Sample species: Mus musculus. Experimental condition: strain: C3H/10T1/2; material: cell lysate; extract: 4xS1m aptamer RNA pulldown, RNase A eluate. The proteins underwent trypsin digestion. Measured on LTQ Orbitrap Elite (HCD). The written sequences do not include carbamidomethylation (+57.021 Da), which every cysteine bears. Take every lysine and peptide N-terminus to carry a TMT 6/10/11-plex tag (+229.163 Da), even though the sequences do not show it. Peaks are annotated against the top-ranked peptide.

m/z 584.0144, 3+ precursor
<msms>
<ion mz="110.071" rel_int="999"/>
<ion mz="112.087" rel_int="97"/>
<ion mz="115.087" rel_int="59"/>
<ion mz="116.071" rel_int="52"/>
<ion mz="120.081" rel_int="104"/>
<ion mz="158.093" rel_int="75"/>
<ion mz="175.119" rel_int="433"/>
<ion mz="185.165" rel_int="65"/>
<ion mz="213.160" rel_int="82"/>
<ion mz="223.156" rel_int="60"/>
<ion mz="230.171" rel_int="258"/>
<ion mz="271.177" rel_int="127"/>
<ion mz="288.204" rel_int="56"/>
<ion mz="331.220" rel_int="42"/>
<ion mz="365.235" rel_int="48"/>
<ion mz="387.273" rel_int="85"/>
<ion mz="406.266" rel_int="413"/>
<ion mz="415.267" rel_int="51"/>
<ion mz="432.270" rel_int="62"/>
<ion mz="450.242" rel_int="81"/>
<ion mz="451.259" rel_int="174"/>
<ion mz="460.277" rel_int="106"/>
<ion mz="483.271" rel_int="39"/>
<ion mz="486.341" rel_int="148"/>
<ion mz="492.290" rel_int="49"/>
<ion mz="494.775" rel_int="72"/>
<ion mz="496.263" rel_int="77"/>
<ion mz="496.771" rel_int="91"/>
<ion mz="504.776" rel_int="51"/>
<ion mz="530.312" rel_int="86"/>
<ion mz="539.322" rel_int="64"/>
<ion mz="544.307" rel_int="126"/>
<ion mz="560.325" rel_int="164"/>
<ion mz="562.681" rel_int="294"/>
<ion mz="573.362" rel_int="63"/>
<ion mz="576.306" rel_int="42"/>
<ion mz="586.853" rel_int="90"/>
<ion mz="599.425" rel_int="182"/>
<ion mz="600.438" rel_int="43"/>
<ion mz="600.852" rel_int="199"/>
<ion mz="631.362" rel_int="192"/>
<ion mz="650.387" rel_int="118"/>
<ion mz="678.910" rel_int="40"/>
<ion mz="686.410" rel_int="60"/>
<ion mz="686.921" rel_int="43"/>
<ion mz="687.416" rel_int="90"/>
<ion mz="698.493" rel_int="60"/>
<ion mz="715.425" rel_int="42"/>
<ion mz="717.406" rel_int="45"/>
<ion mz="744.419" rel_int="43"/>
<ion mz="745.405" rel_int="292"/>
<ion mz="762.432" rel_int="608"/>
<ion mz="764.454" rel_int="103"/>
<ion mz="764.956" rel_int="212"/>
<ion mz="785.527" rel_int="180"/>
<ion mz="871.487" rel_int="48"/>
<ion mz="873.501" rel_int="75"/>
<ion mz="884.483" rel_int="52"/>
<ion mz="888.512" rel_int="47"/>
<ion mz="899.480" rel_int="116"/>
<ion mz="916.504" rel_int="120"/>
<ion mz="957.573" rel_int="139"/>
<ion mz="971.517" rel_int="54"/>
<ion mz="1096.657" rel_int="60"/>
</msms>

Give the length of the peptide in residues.
The peptide is 13 residues long.

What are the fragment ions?
175.12 is y1 | 288.20 is y2 | 387.27 is y3 | 486.34 is y4 | 599.43 is y5 | 698.49 is y6 | 785.53 is y7 | 957.57 is y9 | 687.42 is y12 2+ | 576.31 is b8 2+ | 158.09 is y1-NH3 | 271.18 is y2-NH3 | 1096.66 is y10-NH3 | 678.91 is y12-NH3 2+ | 460.28 is b2-CH4SO | 573.36 is b3-CH4SO | 562.68 is parent-CH4SO 3+ | 112.09 is R-NH3 immonium | 120.08 is F immonium | 230.17 is whole tag

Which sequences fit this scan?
{"M(ox)FLRGDSVIVVLR": "99%"}

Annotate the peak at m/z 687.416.
m/z 687.416 is labelled y12 2+, which refers to the last 12 residues (FLRGDSVIVVLR), charge 2+.

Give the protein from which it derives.
Small nuclear ribonucleoprotein Sm D2 (Snrpd2, P62317), residues 99 to 111.

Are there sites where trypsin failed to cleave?
1 missed: after R4.

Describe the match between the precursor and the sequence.
Error in ppm: +2.3 (calculated m/z 584.0131).